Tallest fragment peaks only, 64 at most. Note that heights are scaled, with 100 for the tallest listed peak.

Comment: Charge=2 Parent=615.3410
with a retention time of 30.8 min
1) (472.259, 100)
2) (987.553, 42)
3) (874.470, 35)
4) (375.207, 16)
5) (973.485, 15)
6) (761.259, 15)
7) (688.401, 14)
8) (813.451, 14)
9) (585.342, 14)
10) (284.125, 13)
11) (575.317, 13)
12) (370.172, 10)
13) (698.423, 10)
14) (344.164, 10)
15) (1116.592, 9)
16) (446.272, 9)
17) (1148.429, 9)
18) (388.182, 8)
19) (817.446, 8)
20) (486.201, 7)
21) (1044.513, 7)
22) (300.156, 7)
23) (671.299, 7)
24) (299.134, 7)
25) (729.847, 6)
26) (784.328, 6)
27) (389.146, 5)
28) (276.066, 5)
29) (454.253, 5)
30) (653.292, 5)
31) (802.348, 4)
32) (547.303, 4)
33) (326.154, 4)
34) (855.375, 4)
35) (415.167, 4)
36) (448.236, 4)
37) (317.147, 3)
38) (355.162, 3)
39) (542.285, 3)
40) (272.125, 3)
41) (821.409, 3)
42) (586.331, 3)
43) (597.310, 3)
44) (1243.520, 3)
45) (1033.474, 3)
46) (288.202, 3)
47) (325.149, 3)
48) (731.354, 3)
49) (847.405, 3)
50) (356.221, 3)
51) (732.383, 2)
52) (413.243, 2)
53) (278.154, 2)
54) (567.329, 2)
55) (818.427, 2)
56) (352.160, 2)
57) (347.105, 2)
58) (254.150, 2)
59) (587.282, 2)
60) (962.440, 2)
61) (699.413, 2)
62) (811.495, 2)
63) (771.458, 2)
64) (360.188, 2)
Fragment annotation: y2 at 288.202, y4 at 446.272, y5 at 575.317, y6 at 688.401, y7 at 817.446, y8 at 874.470, y9 at 987.553, y10 at 1116.592, b3 at 356.221, b4 at 413.243, b5 at 542.285, internal-ELG at 300.156
Shortlist:
  IELGEIESALR: 99%
Modified residues: none
Formula: C53H92N14O19
Calculated monoisotopic mass: 1228.6663 Da
Precursor mass error: +0.9 ppm
Matched intensity: 28%
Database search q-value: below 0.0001
Observed mass: 1228.667 Da
Stretches of unproven order: S8-A9, L10-R11
Likely co-fragmented peptide: ASGTAPADMAC(cam)DLLPPMK/3 at m/z 615.96, with y2 at 278.154, b4 at 317.147, y3 at 375.207, b5 at 388.182, y4 at 472.259, y5 at 585.342, b8 at 671.299, b9 at 802.348, y8 at 973.485

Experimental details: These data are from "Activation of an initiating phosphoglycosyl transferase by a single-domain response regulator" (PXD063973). Sample: Myxococcus xanthus DK 1622. Sample conditions: strain: DK1622 background; material: cells. Proteolysis: trypsin. Setup: Orbitrap Exploris 480, HCD.